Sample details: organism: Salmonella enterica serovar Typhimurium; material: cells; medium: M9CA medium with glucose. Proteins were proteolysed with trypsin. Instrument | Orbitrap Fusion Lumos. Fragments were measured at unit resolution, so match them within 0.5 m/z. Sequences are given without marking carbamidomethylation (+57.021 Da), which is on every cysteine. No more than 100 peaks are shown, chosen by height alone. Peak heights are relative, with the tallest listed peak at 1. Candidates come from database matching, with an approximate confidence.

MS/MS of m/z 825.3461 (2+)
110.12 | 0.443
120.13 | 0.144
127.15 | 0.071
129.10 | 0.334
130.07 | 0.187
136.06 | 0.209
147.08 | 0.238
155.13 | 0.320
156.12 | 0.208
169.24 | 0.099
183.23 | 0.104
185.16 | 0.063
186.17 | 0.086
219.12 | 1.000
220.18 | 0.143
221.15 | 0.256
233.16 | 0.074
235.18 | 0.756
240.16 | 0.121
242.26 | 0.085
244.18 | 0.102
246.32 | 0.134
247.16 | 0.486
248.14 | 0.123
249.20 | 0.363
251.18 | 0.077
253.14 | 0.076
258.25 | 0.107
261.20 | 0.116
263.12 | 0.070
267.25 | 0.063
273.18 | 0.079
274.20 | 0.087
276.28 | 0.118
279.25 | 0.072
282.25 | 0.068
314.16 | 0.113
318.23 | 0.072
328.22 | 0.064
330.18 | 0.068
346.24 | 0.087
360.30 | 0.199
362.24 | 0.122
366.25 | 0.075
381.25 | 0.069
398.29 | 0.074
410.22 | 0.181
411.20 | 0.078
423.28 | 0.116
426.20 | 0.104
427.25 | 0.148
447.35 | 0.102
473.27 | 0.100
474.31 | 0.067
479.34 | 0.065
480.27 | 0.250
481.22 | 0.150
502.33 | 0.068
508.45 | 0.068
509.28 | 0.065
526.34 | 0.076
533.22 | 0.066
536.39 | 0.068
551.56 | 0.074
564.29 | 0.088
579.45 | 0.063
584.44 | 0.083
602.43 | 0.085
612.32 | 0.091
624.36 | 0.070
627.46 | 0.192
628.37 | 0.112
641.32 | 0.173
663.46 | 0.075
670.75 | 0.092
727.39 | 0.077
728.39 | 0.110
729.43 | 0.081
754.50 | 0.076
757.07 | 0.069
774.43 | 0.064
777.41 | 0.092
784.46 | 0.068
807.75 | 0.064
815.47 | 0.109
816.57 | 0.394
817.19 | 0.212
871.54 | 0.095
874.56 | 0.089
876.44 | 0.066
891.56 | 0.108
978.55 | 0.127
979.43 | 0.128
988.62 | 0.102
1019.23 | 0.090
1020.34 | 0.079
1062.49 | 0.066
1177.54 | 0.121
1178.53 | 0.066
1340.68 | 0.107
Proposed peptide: M(ox)VYDM(ox)YSTFGFEK (99%)
Chemical formula: C75H104N14O24S2
Calculated mass: 1648.6789 Da
Error: -0.8 ppm
Intensity explained: 28%
Explained peaks:
- y1-H2O, 129.10
- imm. Y, 136.06
- y1, 147.08
- a2, 219.12
- b2, 247.16
- y2, 276.28
- b3, 410.22
- y3, 423.28
- y4, 480.27
- y5, 627.46
- y6, 728.39
- y7, 815.47
- prec-H2O^2, 816.57
- y8, 978.55